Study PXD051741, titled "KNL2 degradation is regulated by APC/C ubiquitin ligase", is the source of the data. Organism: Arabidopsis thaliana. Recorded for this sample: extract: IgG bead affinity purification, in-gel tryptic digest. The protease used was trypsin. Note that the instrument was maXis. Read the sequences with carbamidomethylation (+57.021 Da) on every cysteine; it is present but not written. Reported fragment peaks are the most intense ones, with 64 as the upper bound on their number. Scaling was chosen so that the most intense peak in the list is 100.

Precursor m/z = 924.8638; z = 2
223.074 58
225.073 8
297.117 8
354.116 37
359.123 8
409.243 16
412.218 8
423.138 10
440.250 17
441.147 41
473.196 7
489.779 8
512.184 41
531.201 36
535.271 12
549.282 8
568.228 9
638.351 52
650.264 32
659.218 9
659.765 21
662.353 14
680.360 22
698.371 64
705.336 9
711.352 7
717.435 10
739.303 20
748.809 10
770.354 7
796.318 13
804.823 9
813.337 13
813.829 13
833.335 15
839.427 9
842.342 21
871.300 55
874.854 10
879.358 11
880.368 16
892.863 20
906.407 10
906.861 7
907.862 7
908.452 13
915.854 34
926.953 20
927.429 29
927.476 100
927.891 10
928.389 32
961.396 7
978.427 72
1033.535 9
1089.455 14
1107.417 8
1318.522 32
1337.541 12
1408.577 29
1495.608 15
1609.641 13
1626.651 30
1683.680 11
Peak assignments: 223.074: y2, 354.116: y3, 441.147: y4, 512.184: y5, 659.218: y6, 871.300: y8, 1107.417: y10, 1318.522: y12, 659.765: y12²⁺, 531.201: b5, 879.358: b8, 978.427: b9, 1337.541: b12, 1408.577: b13, 1495.608: b14, 1626.651: b15, 813.829: b15²⁺, 1683.680: b16, 842.342: b16²⁺, 423.138: y4-H2O, 961.396: b9-NH3, 739.303: b14-H2O²⁺, 804.823: b15-H2O²⁺, 833.335: b16-H2O²⁺, 892.863: parent-CH4SO²⁺, 915.854: parent-H2O²⁺
Best candidate: ADENTPNHVPDM(+15.99)ASMGM(+15.99) (near certain, 99%)
Mods: oxidation on M12 and oxidation on M17
Chemical formula: C72H113N21O30S3
Error: +0.3 ppm
Intensity explained: 50%
Backbone bonds with an ion: 10 of 16
Order not shown by the fragments: A1-T5, P6-N7, P10-D11